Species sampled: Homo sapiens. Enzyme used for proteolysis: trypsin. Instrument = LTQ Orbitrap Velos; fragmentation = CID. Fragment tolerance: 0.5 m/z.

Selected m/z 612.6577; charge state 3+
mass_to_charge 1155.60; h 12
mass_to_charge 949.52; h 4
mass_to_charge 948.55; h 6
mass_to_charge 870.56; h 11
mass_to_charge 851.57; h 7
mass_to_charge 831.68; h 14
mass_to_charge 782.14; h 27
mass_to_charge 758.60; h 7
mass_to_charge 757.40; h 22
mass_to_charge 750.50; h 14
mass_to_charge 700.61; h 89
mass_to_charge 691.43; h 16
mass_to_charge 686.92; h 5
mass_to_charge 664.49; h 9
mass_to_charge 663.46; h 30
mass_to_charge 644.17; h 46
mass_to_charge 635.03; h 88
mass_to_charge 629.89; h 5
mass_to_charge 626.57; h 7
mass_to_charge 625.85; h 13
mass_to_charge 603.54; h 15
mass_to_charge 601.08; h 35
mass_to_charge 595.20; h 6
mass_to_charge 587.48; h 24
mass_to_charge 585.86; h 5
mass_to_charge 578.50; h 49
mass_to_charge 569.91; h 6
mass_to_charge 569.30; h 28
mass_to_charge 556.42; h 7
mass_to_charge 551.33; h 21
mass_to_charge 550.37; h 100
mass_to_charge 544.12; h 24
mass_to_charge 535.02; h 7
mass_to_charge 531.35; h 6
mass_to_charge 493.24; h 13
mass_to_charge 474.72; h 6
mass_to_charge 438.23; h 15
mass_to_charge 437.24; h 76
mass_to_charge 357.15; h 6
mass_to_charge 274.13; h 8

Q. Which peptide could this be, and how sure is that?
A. M[Oxidation]IHPYVIDTSLLYVR
Confidence: 99%
Lower-ranked matches: none found

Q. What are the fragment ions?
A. 274.13 y_2 | 437.24 y_3 | 438.23 y_3 isotope | 474.72 y_8-H2O++ | 493.24 b_8++ | 531.35 y_9-H2O++ | 535.02 b_9-H2O++ | 544.12 b_9++ | 550.37 y_4 | 551.33 y_4 isotope | 578.50 b_10-H2O++ | 587.48 b_10++ | 635.03 b_11-H2O++ | 644.17 b_11++ | 663.46 y_5 | 664.49 y_5 isotope | 691.43 b_12-H2O++ | 700.61 b_12++ | 750.50 y_6 | 757.40 b_6 | 758.60 b_6 isotope | 782.14 b_13++ | 831.68 b_14++ | 851.57 y_7 | 870.56 b_7 | 948.55 y_8-H2O | 1155.60 b_10-H2O

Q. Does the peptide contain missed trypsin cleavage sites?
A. Zero.

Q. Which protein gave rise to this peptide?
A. RNA exonuclease 5 (REXO5, Q96IC2), residues 321 to 335.

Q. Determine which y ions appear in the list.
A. y2, y3, y4, y5, y6 and y7.

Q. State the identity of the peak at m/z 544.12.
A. m/z 544.12 represents b_9++, namely the first 9 residues (MIHPYVIDT), charge 2+.